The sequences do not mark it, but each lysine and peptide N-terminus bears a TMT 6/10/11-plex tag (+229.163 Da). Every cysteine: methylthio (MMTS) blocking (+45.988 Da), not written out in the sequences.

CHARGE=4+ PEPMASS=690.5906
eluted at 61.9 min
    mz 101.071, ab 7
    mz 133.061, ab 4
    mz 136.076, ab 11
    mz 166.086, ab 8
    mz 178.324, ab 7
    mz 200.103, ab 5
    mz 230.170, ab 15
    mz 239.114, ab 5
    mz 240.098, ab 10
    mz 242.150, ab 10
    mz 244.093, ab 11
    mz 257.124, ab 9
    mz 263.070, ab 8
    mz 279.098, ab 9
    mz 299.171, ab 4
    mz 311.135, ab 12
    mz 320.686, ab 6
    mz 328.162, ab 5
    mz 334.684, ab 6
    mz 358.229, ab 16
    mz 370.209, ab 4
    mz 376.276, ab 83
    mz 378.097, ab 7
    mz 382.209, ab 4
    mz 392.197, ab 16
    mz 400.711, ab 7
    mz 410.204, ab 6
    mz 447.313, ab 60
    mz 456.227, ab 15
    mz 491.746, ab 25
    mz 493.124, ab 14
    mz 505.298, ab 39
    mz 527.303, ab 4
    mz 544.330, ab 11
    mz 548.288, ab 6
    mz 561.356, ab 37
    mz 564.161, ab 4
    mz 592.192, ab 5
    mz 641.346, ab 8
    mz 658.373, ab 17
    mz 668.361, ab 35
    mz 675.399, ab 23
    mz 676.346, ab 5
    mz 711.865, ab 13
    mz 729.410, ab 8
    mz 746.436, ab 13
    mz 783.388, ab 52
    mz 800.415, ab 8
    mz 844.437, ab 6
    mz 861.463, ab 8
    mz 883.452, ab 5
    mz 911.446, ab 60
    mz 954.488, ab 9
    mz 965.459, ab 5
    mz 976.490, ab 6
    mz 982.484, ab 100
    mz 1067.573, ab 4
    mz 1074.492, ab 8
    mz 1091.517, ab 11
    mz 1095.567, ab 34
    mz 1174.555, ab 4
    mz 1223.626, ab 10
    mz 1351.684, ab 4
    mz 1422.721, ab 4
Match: QFYDQALQQAVM(ox)DDDANNAK [high]
Modifications: oxidation on M12
Calculated mass: 2758.3274 Da
Mass error: +2.1 ppm
Intensity explained: 81%
Cleavages seen: 18 of 19
Species: Mus musculus
Measured neutral mass: 2758.333 Da
Fragment annotation:
101.071 → immonium Q
136.076 → immonium Y
200.103 → internal-QA
230.170 → cleaved tag
242.150 → internal-LQ
244.093 → internal-DQ
257.124 → internal-QQ
263.070 → internal-M(ox)D
279.098 → internal-YD
299.171 → internal-QAV
328.162 → internal-QQA
358.229 → b1
370.209 → internal-LQQ
376.276 → y1
378.097 → internal-M(ox)DD
447.313 → y2
493.124 → internal-M(ox)DDD
505.298 → b2
544.330 → y3-NH3
561.356 → y3
658.373 → y4-NH3
668.361 → b3
675.399 → y4
729.410 → y5-NH3
746.436 → y5
783.388 → b4
844.437 → y6-NH3
861.463 → y6
883.452 → a5
911.446 → b5
954.488 → a6
965.459 → b6-NH3
976.490 → y7
982.484 → b6
1067.573 → a7
1074.492 → y8-NH3
1091.517 → y8
1095.567 → b7
1174.555 → y9-CH4SO
1223.626 → b8
1351.684 → b9
1422.721 → b10

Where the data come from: Sample organism: Mus musculus. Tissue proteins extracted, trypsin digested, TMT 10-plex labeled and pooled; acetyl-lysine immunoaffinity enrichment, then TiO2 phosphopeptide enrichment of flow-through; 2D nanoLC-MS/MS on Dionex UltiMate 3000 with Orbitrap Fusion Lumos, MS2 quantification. Recorded for this sample: strain: C57BL/6J; material: quadriceps muscle; extract: TiO2 phosphopeptide enrichment (acetyl-lysine flow-through); sex: male; mixed groups: young, aged, aged + Corylin, pooled reference. Digestion of the proteins employed trypsin. Measurements were performed with Orbitrap Fusion Lumos as the instrument.